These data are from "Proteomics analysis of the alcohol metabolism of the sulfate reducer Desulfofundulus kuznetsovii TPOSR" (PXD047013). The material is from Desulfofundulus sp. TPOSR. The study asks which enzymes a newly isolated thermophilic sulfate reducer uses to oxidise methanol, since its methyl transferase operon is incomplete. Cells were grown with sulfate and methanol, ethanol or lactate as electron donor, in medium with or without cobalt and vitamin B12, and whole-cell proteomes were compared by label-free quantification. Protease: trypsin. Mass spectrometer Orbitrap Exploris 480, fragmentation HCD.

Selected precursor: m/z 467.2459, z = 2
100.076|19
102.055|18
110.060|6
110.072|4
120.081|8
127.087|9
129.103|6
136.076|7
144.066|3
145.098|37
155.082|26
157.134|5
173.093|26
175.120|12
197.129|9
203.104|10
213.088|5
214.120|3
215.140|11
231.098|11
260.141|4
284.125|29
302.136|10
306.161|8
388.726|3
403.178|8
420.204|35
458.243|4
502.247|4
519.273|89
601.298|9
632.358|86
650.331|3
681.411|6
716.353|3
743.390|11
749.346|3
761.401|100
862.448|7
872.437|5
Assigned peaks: 102.06 Imm-E, 145.10 a2, 155.08 b2-H2O, 173.09 b2, 175.12 y1, 203.10 int TE-CO, 213.09 int TE-H2O, 214.12 int VN, 231.10 int TE, 260.14 y4^2+, 284.13 b3-H2O, 302.14 b3, 306.16 y2, 403.18 y3-NH3, 420.20 y3, 458.24 parent-H2O^2+, 502.25 y4-NH3, 519.27 y4, 632.36 y5, 743.39 y6-H2O, 761.40 y6, 862.45 y7
Possible peptides:
* ATEIVNMR, almost certain
Elemental formula: C38H68N12O13S
Calculated mass: 932.4750 Da
Precursor mass error: +2.5 ppm
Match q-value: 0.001
Order not fixed by the main ion series: none